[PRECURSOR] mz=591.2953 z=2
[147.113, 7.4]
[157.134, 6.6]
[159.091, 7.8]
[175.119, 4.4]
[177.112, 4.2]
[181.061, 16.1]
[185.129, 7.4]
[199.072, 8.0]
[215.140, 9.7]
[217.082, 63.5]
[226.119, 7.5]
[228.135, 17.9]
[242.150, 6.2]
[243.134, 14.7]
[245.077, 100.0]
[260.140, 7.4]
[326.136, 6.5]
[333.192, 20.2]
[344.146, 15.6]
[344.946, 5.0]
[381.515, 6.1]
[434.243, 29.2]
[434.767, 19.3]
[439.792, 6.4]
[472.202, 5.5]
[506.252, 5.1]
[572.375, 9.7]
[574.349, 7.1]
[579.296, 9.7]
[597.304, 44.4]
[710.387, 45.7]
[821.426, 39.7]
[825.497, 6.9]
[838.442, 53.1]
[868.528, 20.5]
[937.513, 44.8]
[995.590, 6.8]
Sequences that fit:
#1 DEVQIYTWK: high
PTMs: none
Theoretical neutral mass: 1180.5764 Da
Precursor error: -0.3 ppm
Share of listed intensity explained: 74%
Observed mass: 1180.576 Da
Marked peaks: 147.113 is y1, 159.091 is Imm-W, 217.082 is a2, 228.135 is VQ internal, 242.150 is QI internal, 245.077 is b2, 326.136 is b3-H2O, 333.192 is y2, 344.146 is b3, 434.243 is y3, 472.202 is b4, 579.296 is y4-H2O, 597.304 is y4, 710.387 is y5, 821.426 is y6-NH3, 838.442 is y6, 937.513 is y7

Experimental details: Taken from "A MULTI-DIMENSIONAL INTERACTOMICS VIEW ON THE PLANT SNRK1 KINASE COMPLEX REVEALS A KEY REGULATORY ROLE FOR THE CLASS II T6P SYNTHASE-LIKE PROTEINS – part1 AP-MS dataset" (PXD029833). Species of origin: Arabidopsis thaliana. The peptides come from proteins digested with trypsin.